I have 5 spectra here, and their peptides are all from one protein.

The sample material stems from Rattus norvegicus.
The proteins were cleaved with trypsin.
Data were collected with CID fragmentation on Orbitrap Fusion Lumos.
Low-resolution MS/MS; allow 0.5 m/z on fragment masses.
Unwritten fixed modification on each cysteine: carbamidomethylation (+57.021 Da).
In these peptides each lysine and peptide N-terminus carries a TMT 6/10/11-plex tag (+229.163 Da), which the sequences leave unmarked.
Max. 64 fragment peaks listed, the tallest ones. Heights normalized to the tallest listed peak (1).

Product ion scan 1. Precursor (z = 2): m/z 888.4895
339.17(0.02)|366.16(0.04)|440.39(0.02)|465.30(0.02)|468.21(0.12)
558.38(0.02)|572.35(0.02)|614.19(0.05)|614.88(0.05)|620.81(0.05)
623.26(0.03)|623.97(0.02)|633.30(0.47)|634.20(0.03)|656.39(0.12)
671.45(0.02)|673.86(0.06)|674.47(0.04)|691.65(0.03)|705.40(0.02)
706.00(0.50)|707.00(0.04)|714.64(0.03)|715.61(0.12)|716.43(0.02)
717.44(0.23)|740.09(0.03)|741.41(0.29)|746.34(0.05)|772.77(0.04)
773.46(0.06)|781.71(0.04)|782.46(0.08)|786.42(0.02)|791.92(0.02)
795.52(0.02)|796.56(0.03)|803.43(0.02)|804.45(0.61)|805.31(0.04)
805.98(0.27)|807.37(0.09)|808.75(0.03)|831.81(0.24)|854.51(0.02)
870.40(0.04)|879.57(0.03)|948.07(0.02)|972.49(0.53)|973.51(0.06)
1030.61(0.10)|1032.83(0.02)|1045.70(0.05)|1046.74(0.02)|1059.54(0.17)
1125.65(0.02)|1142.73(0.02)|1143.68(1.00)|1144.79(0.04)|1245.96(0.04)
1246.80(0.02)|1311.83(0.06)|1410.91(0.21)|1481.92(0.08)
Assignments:
* 366.16 = y(3)
* 465.30 = y(4)
* 633.30 = y(6)
* 746.34 = y(7)
* 972.49 = y(9)
* 1059.54 = y(10)
* 717.44 = b(4)
* 804.45 = b(5)
* 1030.61 = b(7)
* 1143.68 = b(8)
* 1311.83 = b(10)
* 1410.91 = b(11)
* 1481.92 = b(12)
* 1125.65 = b(8)-H2O
* 879.57 = precursor-H2O^2
* 634.20 = y(6) 13C
* 805.31 = b(5) 13C
* 973.51 = y(9) 13C
* 1144.79 = b(8) 13C
Proposed sequence: LNFLSPELPAVAEF
P(correct): 99%

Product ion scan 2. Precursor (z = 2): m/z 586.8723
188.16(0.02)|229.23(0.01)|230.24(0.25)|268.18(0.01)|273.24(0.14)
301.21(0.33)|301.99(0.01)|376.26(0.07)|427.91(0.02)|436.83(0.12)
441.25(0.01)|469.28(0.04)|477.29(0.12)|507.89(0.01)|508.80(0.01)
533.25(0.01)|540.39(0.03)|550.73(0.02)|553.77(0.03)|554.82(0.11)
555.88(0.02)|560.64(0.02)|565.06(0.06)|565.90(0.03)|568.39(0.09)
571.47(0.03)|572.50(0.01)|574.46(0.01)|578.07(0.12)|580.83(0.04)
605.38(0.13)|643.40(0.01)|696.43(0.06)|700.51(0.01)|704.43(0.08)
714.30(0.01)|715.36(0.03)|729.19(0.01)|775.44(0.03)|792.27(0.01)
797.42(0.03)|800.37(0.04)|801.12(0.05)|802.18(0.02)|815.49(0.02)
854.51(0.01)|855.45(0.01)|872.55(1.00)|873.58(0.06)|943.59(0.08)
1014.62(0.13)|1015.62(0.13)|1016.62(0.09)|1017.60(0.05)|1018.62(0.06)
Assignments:
* 376.26 = y(1)
* 477.29 = y(2)
* 605.38 = y(3)
* 704.43 = y(4)
* 775.44 = y(5)
* 872.55 = y(6)
* 436.83 = y(6)^2
* 301.21 = b(1)
* 469.28 = b(3)
* 568.39 = b(4)
* 696.43 = b(5)
* 797.42 = b(6)
* 427.91 = y(6)-H2O^2
* 273.24 = a(1)
* 540.39 = a(4)
* 578.07 = precursor-H2O^2
* 873.58 = y(6) 13C
Proposed sequence: APAVQTK
P(correct): 99%

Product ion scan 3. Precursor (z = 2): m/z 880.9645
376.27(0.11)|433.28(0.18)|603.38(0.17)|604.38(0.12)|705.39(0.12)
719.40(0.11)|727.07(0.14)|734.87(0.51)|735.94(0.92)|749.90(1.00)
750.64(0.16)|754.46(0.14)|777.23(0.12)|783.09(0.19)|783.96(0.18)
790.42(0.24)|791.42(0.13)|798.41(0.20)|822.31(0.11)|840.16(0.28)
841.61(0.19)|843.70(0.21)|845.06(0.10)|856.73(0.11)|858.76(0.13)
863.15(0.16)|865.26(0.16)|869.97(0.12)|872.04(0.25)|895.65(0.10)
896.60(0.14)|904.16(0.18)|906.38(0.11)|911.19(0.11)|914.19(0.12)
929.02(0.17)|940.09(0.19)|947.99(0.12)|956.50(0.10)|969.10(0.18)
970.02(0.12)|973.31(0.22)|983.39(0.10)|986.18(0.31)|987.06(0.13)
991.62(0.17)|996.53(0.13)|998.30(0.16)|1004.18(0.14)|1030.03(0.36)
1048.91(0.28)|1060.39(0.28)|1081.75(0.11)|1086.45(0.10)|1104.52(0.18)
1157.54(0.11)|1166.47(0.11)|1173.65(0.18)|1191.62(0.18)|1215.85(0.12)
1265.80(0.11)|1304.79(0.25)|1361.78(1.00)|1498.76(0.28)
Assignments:
* 1157.54 = y(11)
* 790.42 = b(4)
* 991.62 = b(7)
* 1104.52 = b(8)
* 1191.62 = b(9)
* 1304.79 = b(10)
* 1361.78 = b(11)
* 1498.76 = b(12)
* 749.90 = b(12)^2
* 1086.45 = b(8)-H2O
* 1173.65 = b(9)-H2O
* 872.04 = precursor-H2O^2
* 791.42 = b(4) 13C
Proposed sequence: FNIWGGSLSLGHPF
P(correct): 99%

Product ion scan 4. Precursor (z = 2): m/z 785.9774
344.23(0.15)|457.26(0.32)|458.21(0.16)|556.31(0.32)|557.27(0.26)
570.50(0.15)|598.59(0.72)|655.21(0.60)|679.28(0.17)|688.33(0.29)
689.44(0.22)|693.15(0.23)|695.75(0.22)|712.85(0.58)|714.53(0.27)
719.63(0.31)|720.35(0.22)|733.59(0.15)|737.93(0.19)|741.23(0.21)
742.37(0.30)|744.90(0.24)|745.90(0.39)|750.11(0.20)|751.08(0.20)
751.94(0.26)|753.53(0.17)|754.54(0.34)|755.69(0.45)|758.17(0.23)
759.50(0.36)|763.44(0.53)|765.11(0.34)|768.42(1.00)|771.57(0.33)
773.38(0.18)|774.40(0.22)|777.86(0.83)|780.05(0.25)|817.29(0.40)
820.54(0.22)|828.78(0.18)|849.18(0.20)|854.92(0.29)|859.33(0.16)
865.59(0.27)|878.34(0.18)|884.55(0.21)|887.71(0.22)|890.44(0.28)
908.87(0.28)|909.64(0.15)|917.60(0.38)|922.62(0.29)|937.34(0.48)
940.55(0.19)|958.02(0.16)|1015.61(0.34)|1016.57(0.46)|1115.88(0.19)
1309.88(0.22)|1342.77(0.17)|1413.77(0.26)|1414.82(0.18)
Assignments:
* 688.33 = y(6)
* 817.29 = y(7)
* 1015.61 = y(9)
* 344.23 = b(1)
* 457.26 = b(2)
* 556.31 = b(3)
* 754.54 = b(5)
* 940.55 = b(7)
* 598.59 = b(9)^2
* 865.59 = b(6)-H2O
* 922.62 = b(7)-H2O
* 655.21 = b(4) or b(10)^2
* 777.86 = precursor-NH3^2
Proposed sequence: NIVVVEGVRIPF
P(correct): 99%

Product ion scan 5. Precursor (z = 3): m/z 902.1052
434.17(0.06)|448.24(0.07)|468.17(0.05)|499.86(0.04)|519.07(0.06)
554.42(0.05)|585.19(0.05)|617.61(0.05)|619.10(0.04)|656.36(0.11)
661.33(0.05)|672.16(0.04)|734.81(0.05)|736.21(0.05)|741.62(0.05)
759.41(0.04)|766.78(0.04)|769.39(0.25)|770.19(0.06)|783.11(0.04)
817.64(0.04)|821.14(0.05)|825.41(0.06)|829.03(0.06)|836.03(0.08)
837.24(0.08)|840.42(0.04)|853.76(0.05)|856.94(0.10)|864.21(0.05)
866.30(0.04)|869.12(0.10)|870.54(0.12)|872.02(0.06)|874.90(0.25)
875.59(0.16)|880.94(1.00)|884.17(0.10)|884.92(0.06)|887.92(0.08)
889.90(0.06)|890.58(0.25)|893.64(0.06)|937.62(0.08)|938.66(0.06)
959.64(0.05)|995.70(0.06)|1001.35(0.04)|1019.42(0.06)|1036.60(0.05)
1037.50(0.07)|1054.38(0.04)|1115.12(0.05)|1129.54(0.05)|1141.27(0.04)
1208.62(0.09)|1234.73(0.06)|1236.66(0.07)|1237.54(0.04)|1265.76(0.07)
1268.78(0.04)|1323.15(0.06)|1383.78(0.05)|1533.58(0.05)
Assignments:
* 448.24 = y(4)
* 585.19 = y(5)
* 890.58 = y(8)
* 1019.42 = y(9)
* 661.33 = y(12)^2
* 734.81 = y(13)^2
* 884.17 = y(16)^2
* 656.36 = b(4)
* 769.39 = b(5)
* 937.62 = b(7)
* 1036.60 = b(8)
* 1236.66 = b(10)
* 1383.78 = b(11)
* 1265.76 = b(22)^2
* 1001.35 = y(9)-H2O
* 875.59 = y(16)-H2O^2
* 1237.54 = b(10) 13C
Proposed sequence: LSPELPAVAEFSTNETM[+15.9949]GHSADR
P(correct): 99%

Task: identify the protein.
Trifunctional enzyme subunit beta, mitochondrial (Hadhb, Q60587).

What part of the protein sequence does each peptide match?
APAVQTK (36-42), NIVVVEGVRIPF (54-65), LNFLSPELPAVAEF (205-218), LSPELPAVAEFSTNETMGHSADR (208-230), FNIWGGSLSLGHPF (418-431).

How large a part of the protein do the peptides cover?
Coverage: 59 of 475 residues, 12%.